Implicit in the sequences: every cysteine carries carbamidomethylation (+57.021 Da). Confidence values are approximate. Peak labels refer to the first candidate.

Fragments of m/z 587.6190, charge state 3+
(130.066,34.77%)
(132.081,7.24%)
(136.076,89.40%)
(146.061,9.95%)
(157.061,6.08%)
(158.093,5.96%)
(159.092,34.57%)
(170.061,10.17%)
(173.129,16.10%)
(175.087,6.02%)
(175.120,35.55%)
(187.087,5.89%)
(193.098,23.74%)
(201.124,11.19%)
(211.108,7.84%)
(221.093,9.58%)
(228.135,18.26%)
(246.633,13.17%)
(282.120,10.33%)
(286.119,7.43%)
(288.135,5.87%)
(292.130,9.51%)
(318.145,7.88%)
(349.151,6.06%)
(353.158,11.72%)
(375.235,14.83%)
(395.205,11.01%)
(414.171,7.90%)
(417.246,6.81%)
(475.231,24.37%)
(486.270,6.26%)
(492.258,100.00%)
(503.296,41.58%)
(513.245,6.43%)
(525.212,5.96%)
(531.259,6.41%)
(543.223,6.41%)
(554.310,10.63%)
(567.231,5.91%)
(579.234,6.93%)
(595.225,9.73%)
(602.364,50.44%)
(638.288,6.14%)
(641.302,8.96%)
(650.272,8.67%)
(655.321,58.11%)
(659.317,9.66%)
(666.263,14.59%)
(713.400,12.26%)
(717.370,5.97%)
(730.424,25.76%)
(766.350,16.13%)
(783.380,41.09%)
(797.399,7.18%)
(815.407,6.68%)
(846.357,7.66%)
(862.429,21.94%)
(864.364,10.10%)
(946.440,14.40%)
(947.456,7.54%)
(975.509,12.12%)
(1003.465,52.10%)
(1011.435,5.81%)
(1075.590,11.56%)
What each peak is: 136.076 imm(Y), 158.093 y(1)-17, 159.092 imm(W), 175.120 y(1), 193.098 int. GY-28, 211.108 b(2)-17, 221.093 int. GY, 228.135 b(2), 246.633 y(4)^2+, 288.135 int. TW, 292.130 int. YQ, 318.145 int. YPG, 349.151 int. GYQ, 395.205 y(3), 475.231 y(4)-17, 492.258 y(4), 641.302 b(6)-18, 655.321 y(5), 659.317 b(6), 766.350 y(6)-17, 783.380 y(6), 797.399 b(8)-18, 815.407 b(8), 946.440 y(7), 1003.465 y(8)
Best match: VQSGTWVGYQYPGYR [high, 99%]
Mods: none
Chemical formula: C82H113N21O23
Monoisotopic mass: 1759.8318 Da
Cleavages seen: 9 of 14
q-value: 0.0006
Protein match: Beta-crystallin B2 (CRYBB2, P43320)
Residues: 146-160
Species: Homo sapiens
Neutral mass: 1759.835 Da

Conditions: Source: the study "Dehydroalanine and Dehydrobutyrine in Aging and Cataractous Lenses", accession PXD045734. This one is from Homo sapiens. The study quantifies dehydroalanine and dehydrobutyrine modifications on human lens proteins as a function of donor age and age-related nuclear cataract. Lenses from donors of different age groups, with or without cataract, were dissected into regions and fractionated by solubility before label-free proteomics. Recorded for this sample: material: lens fiber cells; extract: urea-insoluble fraction. The peptides result from digestion with trypsin. Instrument and fragmentation method: Q Exactive, HCD.